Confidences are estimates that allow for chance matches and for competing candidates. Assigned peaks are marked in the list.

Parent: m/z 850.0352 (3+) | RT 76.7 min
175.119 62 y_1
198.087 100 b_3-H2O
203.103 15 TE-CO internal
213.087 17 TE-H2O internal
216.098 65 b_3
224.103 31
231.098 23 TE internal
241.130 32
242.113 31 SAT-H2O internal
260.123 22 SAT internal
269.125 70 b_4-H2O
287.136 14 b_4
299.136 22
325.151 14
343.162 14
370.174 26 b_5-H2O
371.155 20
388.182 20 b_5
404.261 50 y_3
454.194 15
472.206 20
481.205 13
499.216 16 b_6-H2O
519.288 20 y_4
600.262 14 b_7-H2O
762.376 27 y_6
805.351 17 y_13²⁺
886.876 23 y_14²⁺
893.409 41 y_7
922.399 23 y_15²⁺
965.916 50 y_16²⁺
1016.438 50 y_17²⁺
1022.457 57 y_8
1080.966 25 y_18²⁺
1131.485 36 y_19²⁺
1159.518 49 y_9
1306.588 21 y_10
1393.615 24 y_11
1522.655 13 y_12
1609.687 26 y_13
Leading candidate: GASATETSAYSESFHEMNEDTKR (prob. 0.99)
Modifications: none | Chemical formula: C104H158N30O43S | Calculated mass: 2547.0820 Da | Precursor mass error: +0.7 ppm | Share of listed intensity explained: 85% | Bonds covered: 18 of 22 | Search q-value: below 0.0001 | Protein match: Uncharacterized protein (LtaPh_3001100, A0A640KMV1) | Protein positions: 151-173 | Precursor neutral mass: 2547.084 Da | Residues the ladder does not order: G1-S3, N18-E19, T21-K22

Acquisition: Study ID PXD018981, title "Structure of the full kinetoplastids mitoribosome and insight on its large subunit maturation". Species in the dataset: Leishmania tarentolae and Trypanosoma cruzi cruzi. The sample was digested using trypsin. Instrument = Q Exactive.